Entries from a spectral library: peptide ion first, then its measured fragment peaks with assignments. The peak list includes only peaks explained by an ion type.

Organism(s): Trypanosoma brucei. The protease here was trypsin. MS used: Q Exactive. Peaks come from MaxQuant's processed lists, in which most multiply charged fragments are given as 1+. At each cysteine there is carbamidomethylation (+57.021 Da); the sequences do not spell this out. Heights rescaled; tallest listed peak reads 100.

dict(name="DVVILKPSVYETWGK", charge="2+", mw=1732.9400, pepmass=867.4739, m_z=[1066.520, 314.171, 129.103, 215.103, 427.258, 136.076, 147.113, 1194.612, 187.108, 130.086, 159.092, 242.187, 204.135, 102.055, 474.199, 213.159, 185.165, 540.338], h=[100, 95, 61, 41, 37, 27, 22, 20, 18, 16, 14, 9, 8, 8, 6, 5, 4, 4], annotation=["y9", "b3", "y1-H2O", "b2", "b4", "imm Y", "y1", "y10", "a2", "y1-NH3", "imm W", "internal-LK", "y2", "imm E", "internal-ETWG", "internal-VI", "internal-VI-CO", "b5"])
Confidence: very strong, 99%

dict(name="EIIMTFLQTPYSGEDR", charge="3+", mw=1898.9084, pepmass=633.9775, m_z=[823.359, 120.081, 175.119, 563.241, 215.139, 924.403, 136.076, 199.181, 243.134, 726.303, 101.071, 338.208, 1034.452, 290.146, 256.092, 274.102, 476.210, 242.150, 227.176, 735.374, 1052.471, 102.056, 159.077, 225.123, 249.122, 356.217, 221.128, 187.072], h=[100, 65, 30, 28, 27, 19, 17, 16, 16, 15, 9, 7, 7, 7, 7, 6, 6, 5, 5, 4, 4, 4, 4, 4, 4, 3, 3, 3], annotation=["y7", "imm F", "y1", "y5", "a2", "y8", "imm Y", "internal-II-CO", "b2", "y6", "imm Q", "b3-H2O", "y9-H2O", "y2", "internal-SGE-H2O", "internal-SGE", "y4", "internal-LQ", "internal-II", "b6", "y9", "a1", "internal-GE-CO", "b2-H2O", "internal-TF", "b3", "internal-TF-CO", "internal-GE"])
Confidence: very strong, 99%